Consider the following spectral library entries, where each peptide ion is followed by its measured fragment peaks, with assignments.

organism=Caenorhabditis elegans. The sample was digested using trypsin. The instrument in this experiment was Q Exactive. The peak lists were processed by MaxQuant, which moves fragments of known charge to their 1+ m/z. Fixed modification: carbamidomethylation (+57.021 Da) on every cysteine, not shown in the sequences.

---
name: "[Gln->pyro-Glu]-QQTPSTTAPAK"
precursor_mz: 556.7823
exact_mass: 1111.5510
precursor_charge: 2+
mz_values: [140.070,147.113,168.065,175.119,185.092,203.103,212.103,215.137,229.093,231.098,237.123,240.098,251.631,265.118,286.138,303.177,315.202,328.162,336.667,358.209,365.184,487.284,519.253,520.238,583.075,588.337,618.313,635.369,675.372,685.356,719.364,772.418,773.435,784.430,803.415,864.422,882.428,883.413,911.382,1112.618]
intensity_values: [12,34,12,32,17,100,6,11,12,75,8,39,6,11,9,11,41,6,32,34,10,9,34,18,6,6,52,6,13,14,80,97,9,30,7,10,69,66,10,43]
ion: [null,"y1",null,null,null,null,"a2",null,null,null,null,"b2",null,null,"int. TPS",null,"y3",null,null,null,null,"y5",null,null,null,"y6",null,null,"y7",null,null,"y8",null,null,null,null,null,null,null,null]
Confidence: 99%

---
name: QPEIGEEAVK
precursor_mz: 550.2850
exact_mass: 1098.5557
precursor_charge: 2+
mz_values: [147.113,158.816,173.129,175.119,181.097,187.072,197.128,208.108,209.091,215.140,233.612,245.590,246.181,255.145,263.095,272.171,317.217,328.643,338.135,382.676,387.151,394.656,423.222,444.174,466.216,490.171,519.235,629.284,632.324,653.239,740.389,745.401,765.339,836.376,854.432,856.444,858.464,874.450,935.454,1081.551]
intensity_values: [46,4,5,20,14,5,23,15,23,5,5,5,12,7,10,29,8,4,35,9,10,15,5,6,18,8,21,5,93,55,5,6,6,33,8,6,12,10,6,100]
ion: ["y1",null,null,null,null,"int. GE",null,"b2-18","b2-17",null,null,null,"y2",null,null,null,"y3",null,"b3-17",null,"int. GEEA",null,null,null,null,null,null,null,"y6",null,null,"y7","b7-18","b8-18",null,"y8-18",null,"y8","b9-18",null]
Confidence: 99%